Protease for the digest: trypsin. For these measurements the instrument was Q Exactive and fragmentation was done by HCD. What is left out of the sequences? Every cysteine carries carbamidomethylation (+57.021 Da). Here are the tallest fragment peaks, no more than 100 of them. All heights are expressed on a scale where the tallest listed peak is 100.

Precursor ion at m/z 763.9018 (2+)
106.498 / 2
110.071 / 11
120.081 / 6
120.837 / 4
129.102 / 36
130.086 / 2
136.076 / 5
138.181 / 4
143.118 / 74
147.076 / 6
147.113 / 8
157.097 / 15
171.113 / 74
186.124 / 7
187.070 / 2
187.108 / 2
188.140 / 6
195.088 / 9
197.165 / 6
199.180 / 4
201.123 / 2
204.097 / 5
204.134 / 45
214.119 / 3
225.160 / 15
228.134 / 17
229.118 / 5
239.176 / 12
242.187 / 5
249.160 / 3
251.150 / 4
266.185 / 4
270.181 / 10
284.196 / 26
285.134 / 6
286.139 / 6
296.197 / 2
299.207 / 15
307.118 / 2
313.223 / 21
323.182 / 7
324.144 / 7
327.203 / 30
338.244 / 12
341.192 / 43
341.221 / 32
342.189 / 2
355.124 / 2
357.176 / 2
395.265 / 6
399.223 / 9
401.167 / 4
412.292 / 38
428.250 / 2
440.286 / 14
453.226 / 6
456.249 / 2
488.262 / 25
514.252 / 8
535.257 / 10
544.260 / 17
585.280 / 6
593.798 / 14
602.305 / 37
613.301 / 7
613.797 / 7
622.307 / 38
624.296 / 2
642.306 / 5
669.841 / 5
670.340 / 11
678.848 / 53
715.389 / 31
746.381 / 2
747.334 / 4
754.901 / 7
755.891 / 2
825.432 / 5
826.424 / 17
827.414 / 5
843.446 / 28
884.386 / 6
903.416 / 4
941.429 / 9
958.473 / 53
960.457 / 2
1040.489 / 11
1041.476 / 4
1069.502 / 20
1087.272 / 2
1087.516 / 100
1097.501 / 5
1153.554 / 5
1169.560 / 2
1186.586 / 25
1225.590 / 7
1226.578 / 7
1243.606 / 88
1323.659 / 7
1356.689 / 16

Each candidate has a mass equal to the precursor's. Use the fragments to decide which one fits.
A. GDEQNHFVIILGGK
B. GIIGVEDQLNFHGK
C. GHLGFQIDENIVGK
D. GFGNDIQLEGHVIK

GIIGVEDQLNFHGK, choice B. The matched b and y ions number 5 for A, 21 for B, 4 for C and 1 for D.

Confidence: 99%
Marked peaks: 147.113 [y1]; 204.134 [y2]; 341.192 [y3]; 488.262 [y4]; 602.305 [y5]; 715.389 [y6]; 843.446 [y7]; 958.473 [y8]; 1087.516 [y9]; 544.260 [y9++]; 1186.586 [y10]; 593.798 [y10++]; 1243.606 [y11]; 622.307 [y11++]; 1356.689 [y12]; 678.848 [y12++]; 171.113 [b2]; 284.196 [b3]; 341.221 [b4]; 440.286 [b5]; 1323.659 [b12]; 129.102 [y1-H2O]; 130.086 [y1-NH3]; 186.124 [y2-H2O]; 187.108 [y2-NH3]; 323.182 [y3-H2O]; 585.280 [y5-NH3]; 826.424 [y7-NH3]; 1069.502 [y9-H2O]; 535.257 [y9-H2O++]; 1169.560 [y10-NH3]; 1225.590 [y11-H2O]; 1226.578 [y11-NH3]; 613.301 [y11-H2O++]; 613.797 [y11-NH3++]; 669.841 [y12-H2O++]; 670.340 [y12-NH3++]; 266.185 [b3-H2O]; 143.118 [a2]; 313.223 [a4]; 412.292 [a5]; 754.901 [precursor-H2O++]; 157.097 [int(GV)]; 195.088 [int(HG)]; 201.123 [int(VE-CO)]; 228.134 [int(LN)]; 229.118 [int(VE)]; 270.181 [int(IGV)]; 285.134 [int(FH)]; 286.139 [int(GVE)]; 357.176 [int(DQL)]; 399.223 [int(IGVE)]; 401.167 [int(GVED)]; 110.071 [imm. H]; 120.081 [imm. F]